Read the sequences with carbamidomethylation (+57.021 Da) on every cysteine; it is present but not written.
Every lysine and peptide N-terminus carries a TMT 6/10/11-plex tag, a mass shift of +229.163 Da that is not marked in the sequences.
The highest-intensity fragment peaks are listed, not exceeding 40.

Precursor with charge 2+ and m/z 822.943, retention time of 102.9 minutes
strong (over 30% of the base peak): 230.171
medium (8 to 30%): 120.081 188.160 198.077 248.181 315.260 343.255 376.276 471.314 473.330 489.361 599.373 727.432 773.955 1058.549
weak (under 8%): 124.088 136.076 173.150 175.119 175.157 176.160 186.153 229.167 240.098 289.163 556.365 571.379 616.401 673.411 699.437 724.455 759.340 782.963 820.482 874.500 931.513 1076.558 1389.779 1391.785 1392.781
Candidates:
1. IQQQFS(+79.97)DLK [99%]
PTMs: phosphorylation on S6
Matched intensity: 67%
Bond coverage: 7 of 8
Source protein: Pre-mRNA-processing factor 6 (Prpf6, Q91YR7)
Taxon: Mus musculus
Precursor neutral mass: 1643.871 Da
Fragment annotation:
- 230.171: intact tag
- 376.276: y1
- 489.361: y2
- 343.255: b1
- 315.260: a1
- 773.955: prec-H3PO4^2
- 471.314: b2
- 727.432: b4
- 1058.549: b7-H3PO4
- 599.373: b3
- 120.081: imm. F
- 820.482: y5-H3PO4
- 571.379: a3
- 699.437: a4
- 673.411: y4-H3PO4
- 874.500: b5

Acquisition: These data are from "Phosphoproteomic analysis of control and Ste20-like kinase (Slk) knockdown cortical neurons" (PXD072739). In terms of species, the sample is from Mus musculus. Sample conditions: material: cultured cortical neurons; time: 14-15 days in vitro; medium: Basal Medium Eagle with B-27, FBS, glucose, L-glutamine; extract: phosphopeptide enrichment; mixed conditions: control vector (channels 126-128C) and Slk knockdown shRNA (channels 129N-131). Enzyme used for proteolysis: trypsin. Fragment spectra were generated by HCD and measured on Q Exactive.